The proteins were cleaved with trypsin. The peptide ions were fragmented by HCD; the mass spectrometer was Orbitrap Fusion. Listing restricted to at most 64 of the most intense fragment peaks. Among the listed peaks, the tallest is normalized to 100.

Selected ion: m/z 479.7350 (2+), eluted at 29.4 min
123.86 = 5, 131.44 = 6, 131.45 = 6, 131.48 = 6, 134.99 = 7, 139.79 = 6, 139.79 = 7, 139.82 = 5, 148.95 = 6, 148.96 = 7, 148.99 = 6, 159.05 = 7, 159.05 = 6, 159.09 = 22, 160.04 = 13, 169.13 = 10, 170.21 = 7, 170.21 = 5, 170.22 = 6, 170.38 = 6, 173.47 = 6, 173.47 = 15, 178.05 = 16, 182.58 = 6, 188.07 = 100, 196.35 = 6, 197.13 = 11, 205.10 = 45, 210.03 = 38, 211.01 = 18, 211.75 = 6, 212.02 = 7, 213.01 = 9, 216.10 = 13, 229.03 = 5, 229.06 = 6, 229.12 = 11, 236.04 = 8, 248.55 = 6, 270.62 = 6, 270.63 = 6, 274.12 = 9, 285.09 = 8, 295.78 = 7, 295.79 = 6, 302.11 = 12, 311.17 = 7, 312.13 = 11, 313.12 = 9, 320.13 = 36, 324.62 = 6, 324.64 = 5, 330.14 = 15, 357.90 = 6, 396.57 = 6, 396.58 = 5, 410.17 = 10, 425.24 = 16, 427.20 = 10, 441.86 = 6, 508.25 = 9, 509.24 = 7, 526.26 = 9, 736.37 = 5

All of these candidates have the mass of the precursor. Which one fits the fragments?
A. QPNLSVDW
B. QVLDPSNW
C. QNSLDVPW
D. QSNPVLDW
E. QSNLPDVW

D
Matched b and y ions stand at 2 for A, 1 for B, 2 for C, 6 for D and 3 for E.

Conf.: 0.99
Peak identities: 159.09 immonium W; 205.10 y1; 216.10 b2; 302.11 y2-H2O; 311.17 internal NPV; 312.13 b3-H2O; 313.12 b3-NH3; 320.13 y2; 330.14 b3; 410.17 b4-NH3; 425.24 internal PVLD; 427.20 b4; 508.25 b5-H2O; 509.24 b5-NH3; 526.26 b5; 736.37 b7-H2O